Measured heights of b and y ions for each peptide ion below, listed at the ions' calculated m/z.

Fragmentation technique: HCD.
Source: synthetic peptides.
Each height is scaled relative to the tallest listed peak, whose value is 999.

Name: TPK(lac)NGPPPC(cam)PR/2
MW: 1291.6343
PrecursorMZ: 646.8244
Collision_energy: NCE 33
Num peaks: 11
175.119 155 y1
199.108 118 b2
272.172 237 y2
334.174 86 b6^2
390.695 106 y7^2
399.224 305 b3
513.267 189 b4
529.255 17 y4
570.288 183 b5
667.341 35 b6
780.382 999 y7

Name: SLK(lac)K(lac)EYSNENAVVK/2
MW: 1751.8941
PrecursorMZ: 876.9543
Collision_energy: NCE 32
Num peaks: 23
147.113 300 y1
201.123 163 b2
246.181 295 y2
345.250 146 y3
401.239 999 b3
416.287 50 y4
512.259 72 y9^2
530.330 189 y5
576.780 16 y10^2
601.356 62 b4
612.293 32 b9^2
659.372 47 y6
676.838 11 y11^2
730.398 142 b5
773.415 141 y7
776.896 106 y12^2
833.438 24 y13^2
860.447 632 y8
1023.511 442 y9
1152.553 664 y10
1337.622 9 b10
1352.669 282 y11
1552.785 9 y12

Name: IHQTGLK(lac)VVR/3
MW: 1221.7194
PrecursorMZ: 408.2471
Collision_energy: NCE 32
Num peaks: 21
175.119 361 y1
240.632 5 b4^2
251.150 152 b2
269.143 56 b5^2
274.187 433 y2
287.190 179 y4^2
343.732 59 y5^2
373.256 999 y3
379.209 129 b3
422.766 15 y7^2
425.743 20 b7^2
480.257 44 b4
537.278 308 b5
555.325 27 y9^2
573.372 739 y4
650.362 194 b6
686.456 51 y5
743.477 9 y6
844.525 11 y7
850.478 68 b7
949.547 1 b8

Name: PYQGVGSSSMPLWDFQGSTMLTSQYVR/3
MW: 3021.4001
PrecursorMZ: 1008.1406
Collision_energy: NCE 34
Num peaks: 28
175.119 350 y1
261.123 122 b2
274.187 113 y2
389.182 228 b3
437.251 179 y3
446.203 160 b4
545.272 173 b5
565.309 118 y4
602.293 35 b6
621.811 39 y11^2
652.341 318 y5
689.325 45 b7
753.389 587 y6
776.357 43 b8
863.389 104 b9
866.473 502 y7
994.430 280 b10
997.514 419 y8
1098.561 332 y9
1167.548 34 y20^2
1185.593 258 y10
1204.567 161 b12
1242.615 999 y11
1370.673 296 y12
1390.646 47 b13
1505.673 81 b14
1517.742 131 y13
1632.769 196 y14

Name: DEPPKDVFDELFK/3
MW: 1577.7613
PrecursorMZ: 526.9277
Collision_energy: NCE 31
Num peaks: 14
147.113 245 y1
245.077 927 b2
294.181 88 y2
391.190 100 b7^2
407.265 43 y3
536.308 252 y4
570.800 404 y9^2
619.327 950 y10^2
651.335 245 y5
667.853 999 y11^2
798.403 139 y6
1012.499 338 y8
1140.594 120 y9
1237.646 53 y10